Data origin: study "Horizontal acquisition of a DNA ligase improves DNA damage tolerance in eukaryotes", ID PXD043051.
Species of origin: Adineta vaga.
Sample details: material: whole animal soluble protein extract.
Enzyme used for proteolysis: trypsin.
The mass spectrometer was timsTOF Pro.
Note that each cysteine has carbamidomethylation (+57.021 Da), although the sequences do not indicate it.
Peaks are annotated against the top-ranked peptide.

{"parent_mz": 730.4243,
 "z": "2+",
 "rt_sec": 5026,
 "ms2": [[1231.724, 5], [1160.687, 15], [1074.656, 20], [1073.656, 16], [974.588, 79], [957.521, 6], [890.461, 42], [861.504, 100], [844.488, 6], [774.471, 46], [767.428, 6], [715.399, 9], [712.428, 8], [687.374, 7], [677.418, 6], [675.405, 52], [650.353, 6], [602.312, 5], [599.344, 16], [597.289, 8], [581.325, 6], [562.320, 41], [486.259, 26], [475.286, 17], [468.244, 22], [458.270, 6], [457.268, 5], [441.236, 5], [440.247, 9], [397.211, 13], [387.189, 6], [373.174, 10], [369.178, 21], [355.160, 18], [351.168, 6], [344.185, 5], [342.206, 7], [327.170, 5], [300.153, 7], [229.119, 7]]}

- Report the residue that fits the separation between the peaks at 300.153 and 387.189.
  The two peaks differ by 87.036; this matches serine (S), residue mass 87.032.

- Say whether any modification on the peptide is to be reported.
  No, none.

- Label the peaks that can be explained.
  b2 (229.119), b3 (300.153), b4-H2O (369.178), int DASV (373.174), b4 (387.189), b5-H2O (468.244), y4 (475.286), b5 (486.259), y5 (562.320), b6-H2O (581.325), b6 (599.344), y6 (675.405), b8-H2O (767.428), y7 (774.471), y8 (861.504), y9 (974.588), y10 (1073.656), y10 isotope (1074.656), y11 (1160.687), y12 (1231.724)

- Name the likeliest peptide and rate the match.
  IDASVLSVISSQLK
Posterior probability: 99%
Other possibilities: none found

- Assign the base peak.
  The peak at m/z 861.504 comes from y8, that is, the last 8 residues (SVISSQLK), charge 1+.